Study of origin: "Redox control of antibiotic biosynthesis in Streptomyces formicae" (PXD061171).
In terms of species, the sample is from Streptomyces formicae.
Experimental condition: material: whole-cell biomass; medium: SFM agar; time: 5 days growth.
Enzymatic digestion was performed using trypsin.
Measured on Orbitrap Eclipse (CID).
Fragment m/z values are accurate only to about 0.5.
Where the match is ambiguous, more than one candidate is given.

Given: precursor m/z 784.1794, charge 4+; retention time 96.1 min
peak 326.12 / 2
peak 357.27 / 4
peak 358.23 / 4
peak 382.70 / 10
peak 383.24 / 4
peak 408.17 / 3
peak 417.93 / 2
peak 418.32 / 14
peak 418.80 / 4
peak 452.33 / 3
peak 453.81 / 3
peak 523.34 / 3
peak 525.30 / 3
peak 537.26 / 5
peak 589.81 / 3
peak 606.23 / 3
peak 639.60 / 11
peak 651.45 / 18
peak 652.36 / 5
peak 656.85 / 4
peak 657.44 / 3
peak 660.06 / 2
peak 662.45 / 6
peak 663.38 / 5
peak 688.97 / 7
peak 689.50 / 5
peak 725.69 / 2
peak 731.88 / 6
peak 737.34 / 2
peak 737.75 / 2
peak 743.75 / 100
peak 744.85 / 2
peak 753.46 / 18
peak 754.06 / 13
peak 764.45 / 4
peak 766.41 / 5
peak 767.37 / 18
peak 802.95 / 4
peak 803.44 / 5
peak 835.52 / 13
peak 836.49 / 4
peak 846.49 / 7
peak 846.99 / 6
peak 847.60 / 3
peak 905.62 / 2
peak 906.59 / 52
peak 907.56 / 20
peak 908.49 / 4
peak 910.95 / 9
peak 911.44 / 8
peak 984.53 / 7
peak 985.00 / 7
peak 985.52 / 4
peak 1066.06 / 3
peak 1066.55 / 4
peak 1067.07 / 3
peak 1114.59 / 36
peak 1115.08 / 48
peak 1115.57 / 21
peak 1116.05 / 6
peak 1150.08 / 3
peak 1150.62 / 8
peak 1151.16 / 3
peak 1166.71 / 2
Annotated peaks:
mz,ion
662.45,y3
639.60,y8^2
753.46,y10^2
802.95,y11^2
846.49,y12^2
910.95,y13^2
984.53,y14^2
1066.06,y15^2
1115.08,y16^2
743.75,y16^3
767.37,y17^3
452.33,b1
523.34,b2
651.45,b3
764.45,b4
382.70,b4^2
835.52,b5
418.32,b5^2
906.59,b6
1166.71,b8
652.36,b3 isotope
836.49,b5 isotope
907.56,b6 isotope
Leading candidate: [TMTpro]-FAQLAAPYFESVEVVELHHPNK[TMTpro]
Assignment confidence: 99%
Also possible: nothing close
Mods: a TMTpro tag on the N-terminus and a TMTpro tag on K22
Formula: C134[13C]14H223N31[15N]4O39
Bonds covered: 14 of 21
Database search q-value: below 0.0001